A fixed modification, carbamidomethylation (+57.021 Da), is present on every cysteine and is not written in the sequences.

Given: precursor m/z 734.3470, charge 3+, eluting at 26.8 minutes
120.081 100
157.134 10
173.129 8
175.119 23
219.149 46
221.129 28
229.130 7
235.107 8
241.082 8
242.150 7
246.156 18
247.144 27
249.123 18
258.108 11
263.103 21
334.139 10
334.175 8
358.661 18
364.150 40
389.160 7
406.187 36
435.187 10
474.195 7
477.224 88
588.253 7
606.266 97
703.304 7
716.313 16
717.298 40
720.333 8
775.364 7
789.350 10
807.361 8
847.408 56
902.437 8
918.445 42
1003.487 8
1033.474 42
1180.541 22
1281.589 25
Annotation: 175.119 = y(1) | 246.156 = y(2) | 406.187 = y(3) | 477.224 = y(4) | 606.266 = y(5) | 847.408 = y(7) | 918.445 = y(8) | 1033.474 = y(9) | 1180.541 = y(10) | 1281.589 = y(11) | 247.144 = b(2) | 334.175 = b(3) | 720.333 = b(7) | 807.361 = b(8) | 389.160 = y(3)-NH3 | 588.253 = y(5)-H2O | 716.313 = y(6)-H2O | 717.298 = y(6)-NH3 | 358.661 = y(6)-H2O 2+ | 703.304 = b(7)-NH3 | 789.350 = b(8)-H2O | 902.437 = b(9)-H2O | 1003.487 = b(10)-H2O | 219.149 = a(2) | 221.129 = internal-TF-CO | 235.107 = internal-FS | 242.150 = internal-IQ | 249.123 = internal-TF | 258.108 = internal-QE | 263.103 = internal-FD | 334.139 = internal-FDA | 364.150 = internal-TFD | 435.187 = internal-TFDA | 120.081 = Imm-F
Candidate: VFSSNGQSITFDAIQEACAR [0.99]
PTMs: only the fixed ones
Error: -1.2 ppm
Matched intensity: 95%
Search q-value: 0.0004
Order not fixed by the main ion series: V1-F2, S4-Q7, I14-Q15

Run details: The material is from Homo sapiens. The study asks whether elexacaftor/tezacaftor/ivacaftor (ETI) modulator therapy shifts the cystic fibrosis sputum proteome toward health. Sputum from people with cystic fibrosis was sampled before and after starting ETI and compared with sputum from healthy volunteers and with repeat samples from patients not eligible for ETI, using label-free proteomics. Sample details: material: sputum. The digesting enzyme was trypsin. The instrument in this experiment was Q Exactive HF.